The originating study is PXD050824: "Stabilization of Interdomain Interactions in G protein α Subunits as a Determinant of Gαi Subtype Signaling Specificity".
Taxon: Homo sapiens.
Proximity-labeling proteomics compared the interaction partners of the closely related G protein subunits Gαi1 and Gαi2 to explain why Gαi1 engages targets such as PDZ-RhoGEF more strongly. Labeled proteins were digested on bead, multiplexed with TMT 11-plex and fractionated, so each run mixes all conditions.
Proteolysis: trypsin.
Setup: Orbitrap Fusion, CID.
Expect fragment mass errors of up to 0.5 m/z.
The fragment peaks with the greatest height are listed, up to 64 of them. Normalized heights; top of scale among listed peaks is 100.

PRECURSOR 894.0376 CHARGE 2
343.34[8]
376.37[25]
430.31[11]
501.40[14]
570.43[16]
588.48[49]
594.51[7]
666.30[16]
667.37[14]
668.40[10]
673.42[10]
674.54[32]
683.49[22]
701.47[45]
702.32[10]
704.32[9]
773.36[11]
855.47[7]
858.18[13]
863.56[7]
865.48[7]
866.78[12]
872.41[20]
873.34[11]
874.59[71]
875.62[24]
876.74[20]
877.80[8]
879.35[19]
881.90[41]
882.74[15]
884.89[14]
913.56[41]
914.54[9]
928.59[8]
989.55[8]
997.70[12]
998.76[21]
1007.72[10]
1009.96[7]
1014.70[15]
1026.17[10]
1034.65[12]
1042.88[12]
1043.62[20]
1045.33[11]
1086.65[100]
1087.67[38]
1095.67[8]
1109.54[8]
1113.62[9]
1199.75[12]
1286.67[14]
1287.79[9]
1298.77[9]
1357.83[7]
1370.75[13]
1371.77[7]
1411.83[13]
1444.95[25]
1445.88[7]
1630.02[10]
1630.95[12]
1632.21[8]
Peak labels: 376.37 y1+ +K(tmt); 674.54 y4+ +GQL; 874.59 y6+ +TV; 989.55 y7+ +D; 1086.65 y8+ +P; 1199.75 y9+ +L; 1357.83 y11+ +AS; 1444.95 y12+ +S; 343.34 b1+ +(tmt)-L; 430.31 b2+ +S; 501.40 b3+ +A; 588.48 b4+ +S; 701.47 b5+ +L; 913.56 b7+ +PD; 1014.70 b8+ +T; 1113.62 b9+ +V; 1298.77 b11+ +GQ; 1411.83 b12+ +L; 570.43 b4-H2O+; 683.49 b5-H2O+; 1095.67 b9-H2O+; 673.42 a5+; 702.32 b5+ iso1; 875.62 y6+ iso1; 914.54 b7+ iso1; 1087.67 y8+ iso1; 1445.88 y12+ iso1
Potential peptides:
1. (tmt)-LSASLPDTVGQLK(tmt), probability 99%
Mods: a TMT 6/10/11-plex tag on the N-terminus and a TMT 6/10/11-plex tag on K13 | Calculated monoisotopic mass: 1786.0606 Da | Explained intensity: 58% | Protein match: Ubiquitin domain-containing protein 1 (UBTD1, Q9HAC8) | Position in protein: 163-175 | Protein's organism: Homo sapiens | Precursor neutral mass: 1786.061 Da | Order not shown by the fragments: G10-Q11